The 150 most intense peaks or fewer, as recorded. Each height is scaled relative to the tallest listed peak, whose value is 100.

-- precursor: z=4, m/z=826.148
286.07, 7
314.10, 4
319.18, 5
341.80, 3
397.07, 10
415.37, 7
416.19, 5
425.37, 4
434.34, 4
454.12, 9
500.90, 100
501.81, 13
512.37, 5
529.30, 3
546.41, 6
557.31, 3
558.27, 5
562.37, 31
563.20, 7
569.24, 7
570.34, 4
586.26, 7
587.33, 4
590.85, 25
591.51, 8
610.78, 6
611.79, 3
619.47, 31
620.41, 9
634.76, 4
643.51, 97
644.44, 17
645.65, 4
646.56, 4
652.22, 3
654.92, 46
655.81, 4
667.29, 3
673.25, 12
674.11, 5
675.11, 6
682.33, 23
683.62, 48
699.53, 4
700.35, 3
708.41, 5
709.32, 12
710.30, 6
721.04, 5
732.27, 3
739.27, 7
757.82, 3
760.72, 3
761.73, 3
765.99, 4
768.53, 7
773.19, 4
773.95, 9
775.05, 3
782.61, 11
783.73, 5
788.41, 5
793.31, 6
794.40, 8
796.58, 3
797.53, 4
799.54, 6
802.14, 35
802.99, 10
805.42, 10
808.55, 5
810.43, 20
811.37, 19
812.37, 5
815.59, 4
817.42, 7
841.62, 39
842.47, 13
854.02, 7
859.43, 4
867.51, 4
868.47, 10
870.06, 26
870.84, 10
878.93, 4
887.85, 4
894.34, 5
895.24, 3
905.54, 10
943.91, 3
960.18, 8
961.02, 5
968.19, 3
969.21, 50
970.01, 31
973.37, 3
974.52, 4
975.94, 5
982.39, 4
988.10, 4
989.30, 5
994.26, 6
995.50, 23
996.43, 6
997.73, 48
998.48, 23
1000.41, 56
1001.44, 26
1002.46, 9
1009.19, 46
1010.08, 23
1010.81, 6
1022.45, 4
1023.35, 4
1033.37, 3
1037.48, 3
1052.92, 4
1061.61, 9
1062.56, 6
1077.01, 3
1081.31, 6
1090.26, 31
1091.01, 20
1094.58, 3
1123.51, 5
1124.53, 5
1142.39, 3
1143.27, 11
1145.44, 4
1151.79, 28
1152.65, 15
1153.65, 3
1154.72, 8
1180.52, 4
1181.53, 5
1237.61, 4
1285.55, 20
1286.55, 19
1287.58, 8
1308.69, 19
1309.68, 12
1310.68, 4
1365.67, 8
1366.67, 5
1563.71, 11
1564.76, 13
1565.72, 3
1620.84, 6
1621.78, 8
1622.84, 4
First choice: (tmt)-GPQGLQGQQGGAGPTGPP(ox)GEP(ox)GDP(ox)GPM(ox)GPIGSR - weak; alternatively (tmt)-GPQGLQGQQGGAGPTGPP(ox)GEP(ox)GDP(ox)GP(ox)MGPIGSR - very weak
The fragments leave the site open.
Observed mass: 3300.563 Da
Interpreted peaks under the best match: y(3) = 319.18 | y(10)++ = 500.90 | b(3) = 512.37 | y(5) = 529.30 | b(9)++ = 562.37 | y(6) = 586.26 | y(6) M+1 = 587.33 | b(10)++ = 590.85 | b(11)++ = 619.47 | y(13)++ = 643.51 | b(12)++ = 654.92 | b(5) = 682.33 | b(16)-H2O++ = 802.14 | b(6) = 810.43 | y(17)++ = 841.62 | b(17)++ = 859.43 | b(7) = 867.51 | y(18)++ = 870.06 | y(20)++ = 969.21 | y(10)-H2O = 982.39 | b(8) = 995.50 | b(8) M+1 = 996.43 | y(21)++ = 997.73 | y(10) = 1000.41 | y(10) M+1 = 1001.44 | b(20)++ = 1009.19 | y(23)++ = 1061.61 | y(24)++ = 1090.26 | b(9) = 1123.51 | b(23)++ = 1151.79 | b(10) = 1180.52 | b(11) = 1237.61 | y(13) = 1285.55 | y(13) M+1 = 1286.55 | b(12) = 1308.69 | b(12) M+1 = 1309.68 | b(13) = 1365.67 | b(13) M+1 = 1366.67 | b(15) = 1563.71 | b(16) = 1620.84

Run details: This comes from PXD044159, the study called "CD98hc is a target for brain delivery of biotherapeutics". The biological source of the sample is Homo sapiens. Proteolysis: trypsin. Note that the data were acquired on Orbitrap Fusion with CID fragmentation. Fragments were measured at unit resolution, so match them within 0.5 m/z.